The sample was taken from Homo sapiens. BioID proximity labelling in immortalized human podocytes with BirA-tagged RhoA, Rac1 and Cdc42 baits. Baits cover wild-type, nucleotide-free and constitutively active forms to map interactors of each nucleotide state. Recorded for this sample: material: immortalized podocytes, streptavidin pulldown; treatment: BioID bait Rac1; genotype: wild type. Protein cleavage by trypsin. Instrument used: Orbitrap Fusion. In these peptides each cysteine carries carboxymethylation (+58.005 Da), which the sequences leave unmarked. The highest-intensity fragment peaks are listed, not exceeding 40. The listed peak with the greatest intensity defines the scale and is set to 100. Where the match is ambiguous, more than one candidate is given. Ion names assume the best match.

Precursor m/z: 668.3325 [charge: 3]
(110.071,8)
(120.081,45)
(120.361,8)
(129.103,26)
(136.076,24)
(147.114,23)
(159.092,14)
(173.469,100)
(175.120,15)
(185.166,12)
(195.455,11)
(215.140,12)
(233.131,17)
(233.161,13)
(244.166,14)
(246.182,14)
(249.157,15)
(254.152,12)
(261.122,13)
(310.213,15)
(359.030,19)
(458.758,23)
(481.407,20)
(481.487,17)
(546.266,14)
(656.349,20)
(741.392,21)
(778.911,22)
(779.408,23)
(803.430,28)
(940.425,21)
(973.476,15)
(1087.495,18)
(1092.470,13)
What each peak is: 147.114 is y1 +K | 244.166 is y2 +P | 779.408 is y6 | 940.425 is y7 +C | 1087.495 is y8 +F | 656.349 is b6 | 803.430 is b7 +F | 458.758 is b8^2 +L | 129.103 is y1-H2O | 546.266 is int. EYRP | 120.081 is imm F | 136.076 is imm Y
Top hit: RPPSAFFLFCSEYRPK - 0.90
PTMs: only the fixed ones | Calculated mass: 2001.9771 Da | Backbone bonds with an ion: 7 of 15 | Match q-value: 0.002 | From protein: High mobility group protein B1 (HMGB1, P09429) | Protein positions: 97-112 | Taxon: Homo sapiens | Stretches of unproven order: R1-F6, S11-R14